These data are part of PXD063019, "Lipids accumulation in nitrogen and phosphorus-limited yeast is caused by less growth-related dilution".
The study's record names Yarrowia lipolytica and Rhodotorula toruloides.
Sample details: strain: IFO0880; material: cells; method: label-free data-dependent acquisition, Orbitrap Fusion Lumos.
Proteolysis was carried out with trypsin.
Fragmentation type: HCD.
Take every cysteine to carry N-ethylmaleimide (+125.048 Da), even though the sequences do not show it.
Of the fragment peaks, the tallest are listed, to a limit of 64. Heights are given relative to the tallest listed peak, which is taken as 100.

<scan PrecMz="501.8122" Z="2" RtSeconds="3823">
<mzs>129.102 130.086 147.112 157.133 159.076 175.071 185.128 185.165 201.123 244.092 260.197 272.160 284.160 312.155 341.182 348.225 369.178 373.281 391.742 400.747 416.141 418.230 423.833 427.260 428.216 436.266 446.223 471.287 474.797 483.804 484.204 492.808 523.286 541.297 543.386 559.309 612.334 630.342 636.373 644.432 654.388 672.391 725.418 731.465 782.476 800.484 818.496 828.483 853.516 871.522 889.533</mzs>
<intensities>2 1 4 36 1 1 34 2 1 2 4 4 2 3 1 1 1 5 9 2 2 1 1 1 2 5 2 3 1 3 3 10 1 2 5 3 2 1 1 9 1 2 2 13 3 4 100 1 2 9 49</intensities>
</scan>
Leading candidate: IASSTGLLLK, strong
Monoisotopic mass: 1001.6121 Da | Mass error: -2.2 ppm | Intensity explained: 84% | Cleavages seen: 8 of 9 | Order not fixed by the main ion series: G6-L7
Annotated peaks: 129.102 is y(1)-H2O, 130.086 is y(1)-NH3, 147.112 is y(1), 157.133 is a(2), 159.076 is internal AS, 175.071 is internal SS, 185.128 is b(2), 260.197 is y(2), 272.160 is b(3), 341.182 is b(4)-H2O, 373.281 is y(3), 400.747 is y(8)-H2O²⁺, 436.266 is y(9)-H2O²⁺, 492.808 is precursor-H2O²⁺, 543.386 is y(5), 612.334 is b(7)-H2O, 630.342 is b(7), 644.432 is y(6), 725.418 is b(8)-H2O, 731.465 is y(7), 800.484 is y(8)-H2O, 818.496 is y(8), 871.522 is y(9)-H2O, 889.533 is y(9)